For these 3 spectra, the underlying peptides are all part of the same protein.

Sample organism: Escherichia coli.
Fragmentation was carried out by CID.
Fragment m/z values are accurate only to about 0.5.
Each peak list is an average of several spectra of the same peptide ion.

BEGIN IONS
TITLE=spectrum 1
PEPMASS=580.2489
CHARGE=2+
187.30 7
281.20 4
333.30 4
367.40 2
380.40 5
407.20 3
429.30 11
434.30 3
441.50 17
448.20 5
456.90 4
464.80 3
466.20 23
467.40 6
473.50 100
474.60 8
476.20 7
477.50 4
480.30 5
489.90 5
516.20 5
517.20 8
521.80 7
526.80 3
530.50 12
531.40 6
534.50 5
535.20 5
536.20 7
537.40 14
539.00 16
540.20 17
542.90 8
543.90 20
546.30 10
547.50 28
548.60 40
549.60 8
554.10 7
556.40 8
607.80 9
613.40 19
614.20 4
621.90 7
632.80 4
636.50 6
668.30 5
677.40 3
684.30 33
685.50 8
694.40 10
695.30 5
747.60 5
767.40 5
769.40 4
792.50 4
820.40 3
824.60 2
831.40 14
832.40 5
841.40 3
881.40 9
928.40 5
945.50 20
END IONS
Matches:
  TLNM(+15.99)AM(+15.99)SGM(+15.99)R (prob. 99%)
Labelled peaks:
| m/z | ion |
|---|---|
| 466.20 | y4 |
| 613.40 | y5 |
| 684.30 | y6 |
| 831.40 | y7 |
| 945.50 | y8 |
| 473.50 | y8++ |
| 476.20 | b4 |
| 547.50 | b5 |
| 694.40 | b6 |
| 928.40 | y8-NH3 |
| 677.40 | b6-NH3 |
| 820.40 | b8-H2O |
| 187.30 | a2 |
| 467.40 | y4 isotope |
| 695.30 | b6 isotope |
| 832.40 | y7 isotope |

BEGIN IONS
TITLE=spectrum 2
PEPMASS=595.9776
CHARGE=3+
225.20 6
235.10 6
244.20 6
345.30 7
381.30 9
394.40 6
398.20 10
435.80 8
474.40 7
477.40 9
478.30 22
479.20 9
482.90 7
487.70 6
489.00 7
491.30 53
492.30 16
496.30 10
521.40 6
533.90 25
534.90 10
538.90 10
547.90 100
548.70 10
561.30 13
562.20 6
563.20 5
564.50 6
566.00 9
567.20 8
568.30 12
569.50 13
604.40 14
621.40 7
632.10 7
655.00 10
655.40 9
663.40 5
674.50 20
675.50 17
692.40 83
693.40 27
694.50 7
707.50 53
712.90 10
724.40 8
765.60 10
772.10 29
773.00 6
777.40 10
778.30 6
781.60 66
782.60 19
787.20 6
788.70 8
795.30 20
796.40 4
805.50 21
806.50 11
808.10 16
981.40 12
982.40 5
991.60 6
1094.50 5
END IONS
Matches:
  SHHQAYAWLLTPHPK (prob. 99%)
Labelled peaks:
| m/z | ion |
|---|---|
| 244.20 | y2 |
| 381.30 | y3 |
| 478.30 | y4 |
| 692.40 | y6 |
| 805.50 | y7 |
| 991.60 | y8 |
| 496.30 | y8++ |
| 712.90 | y12++ |
| 781.60 | y13++ |
| 225.20 | b2 |
| 561.30 | b5 |
| 724.40 | b6 |
| 795.30 | b7 |
| 398.20 | b7++ |
| 981.40 | b8 |
| 491.30 | b8++ |
| 1094.50 | b9 |
| 547.90 | b9++ |
| 655.00 | b11++ |
| 772.10 | b13++ |
| 538.90 | b9-H2O++ |
| 604.40 | b10++ or y10-H2O++ |
| 479.20 | y4 isotope |
| 562.20 | b5 isotope |
| 693.40 | y6 isotope |
| 796.40 | b7 isotope |
| 806.50 | y7 isotope |
| 982.40 | b8 isotope |

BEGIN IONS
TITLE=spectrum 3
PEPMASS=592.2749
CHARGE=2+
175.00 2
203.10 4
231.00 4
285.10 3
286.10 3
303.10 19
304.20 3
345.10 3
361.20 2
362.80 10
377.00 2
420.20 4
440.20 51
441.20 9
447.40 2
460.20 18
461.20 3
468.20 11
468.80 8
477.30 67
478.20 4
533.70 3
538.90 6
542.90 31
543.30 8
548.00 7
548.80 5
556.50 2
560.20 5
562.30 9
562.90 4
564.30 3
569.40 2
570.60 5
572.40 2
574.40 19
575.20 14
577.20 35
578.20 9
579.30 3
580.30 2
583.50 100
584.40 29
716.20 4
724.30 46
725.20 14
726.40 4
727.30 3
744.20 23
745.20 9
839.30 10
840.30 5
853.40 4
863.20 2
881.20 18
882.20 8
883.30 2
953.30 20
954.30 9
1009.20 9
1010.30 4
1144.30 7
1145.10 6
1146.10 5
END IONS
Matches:
  VMNDFHHQR (prob. 99%)
Labelled peaks:
| m/z | ion |
|---|---|
| 175.00 | y1 |
| 303.10 | y2 |
| 440.20 | y3 |
| 577.20 | y4 |
| 724.30 | y5 |
| 362.80 | y5++ |
| 839.30 | y6 |
| 420.20 | y6++ |
| 953.30 | y7 |
| 477.30 | y7++ |
| 542.90 | y8++ |
| 231.00 | b2 |
| 345.10 | b3 |
| 460.20 | b4 |
| 744.20 | b6 |
| 881.20 | b7 |
| 1009.20 | b8 |
| 285.10 | y2-H2O |
| 286.10 | y2-NH3 |
| 560.20 | y4-NH3 |
| 468.20 | y7-H2O++ |
| 863.20 | b7-H2O |
| 203.10 | a2 |
| 716.20 | a6 |
| 583.50 | prec-H2O++ |
| 441.20 | y3 isotope |
| 461.20 | b4 isotope |
| 578.20 | y4 isotope |
| 725.20 | y5 isotope |
| 745.20 | b6 isotope |
| 840.30 | y6 isotope |
| 882.20 | b7 isotope |
| 954.30 | y7 isotope |
| 1010.30 | b8 isotope |

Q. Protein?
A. Transcription-repair-coupling factor (mfd, P30958).

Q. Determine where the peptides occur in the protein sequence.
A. TLNMAMSGMR (762-771), VMNDFHHQR (853-861), SHHQAYAWLLTPHPK (906-920).

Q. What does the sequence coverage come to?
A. 3% coverage, from 34 of 1148 residues.